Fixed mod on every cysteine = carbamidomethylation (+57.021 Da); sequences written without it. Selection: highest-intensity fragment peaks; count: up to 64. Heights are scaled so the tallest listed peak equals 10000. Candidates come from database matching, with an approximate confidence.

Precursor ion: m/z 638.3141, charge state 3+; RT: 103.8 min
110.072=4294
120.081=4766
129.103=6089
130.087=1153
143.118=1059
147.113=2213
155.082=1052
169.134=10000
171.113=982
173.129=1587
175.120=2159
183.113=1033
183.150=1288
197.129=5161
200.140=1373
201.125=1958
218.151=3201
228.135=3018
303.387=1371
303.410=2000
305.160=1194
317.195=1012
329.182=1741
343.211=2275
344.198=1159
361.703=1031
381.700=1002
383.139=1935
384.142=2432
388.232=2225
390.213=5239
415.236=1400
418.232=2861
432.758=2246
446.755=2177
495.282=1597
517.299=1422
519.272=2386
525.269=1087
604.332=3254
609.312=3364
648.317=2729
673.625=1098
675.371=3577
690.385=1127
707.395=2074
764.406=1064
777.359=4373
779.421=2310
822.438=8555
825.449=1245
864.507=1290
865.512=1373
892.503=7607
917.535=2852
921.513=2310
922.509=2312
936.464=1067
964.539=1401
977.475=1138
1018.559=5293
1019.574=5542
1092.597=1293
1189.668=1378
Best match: LDTHPCVITVEEMAAAR [90%]
PTMs: only the fixed ones
Chemical formula: C80H133N23O27S2
Intensity explained: 14%
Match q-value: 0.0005
Source protein: Heat shock protein 75 kDa, mitochondrial (Trap1, A1Z6L9)
Fragment annotation: 175.12: y1; 317.20: y3; 388.23: y4; 519.27: y5; 648.32: y6; 777.36: y7; 977.48: y9; 936.46: b8; 201.13: a2; 110.07: imm. H
Likely also present: KGGTQHLGLPVFASVAEAK, charge 3, m/z 637.36; its peaks: 147.11: y1; 218.15: y2; 418.23: y4; 517.30: y5; 604.33: y6; 609.31: b6; 675.37: y7; 779.42: b8; 822.44: y8; 892.50: b9; 921.51: y9; 1018.56: y10

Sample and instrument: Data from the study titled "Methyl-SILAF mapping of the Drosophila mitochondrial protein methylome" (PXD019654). The sample derives from Drosophila melanogaster. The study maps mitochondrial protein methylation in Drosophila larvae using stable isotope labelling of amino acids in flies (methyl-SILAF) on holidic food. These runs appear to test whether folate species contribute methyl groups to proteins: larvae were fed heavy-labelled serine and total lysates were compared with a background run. The peptides come from proteins digested with trypsin. Spectra were acquired by HCD fragmentation.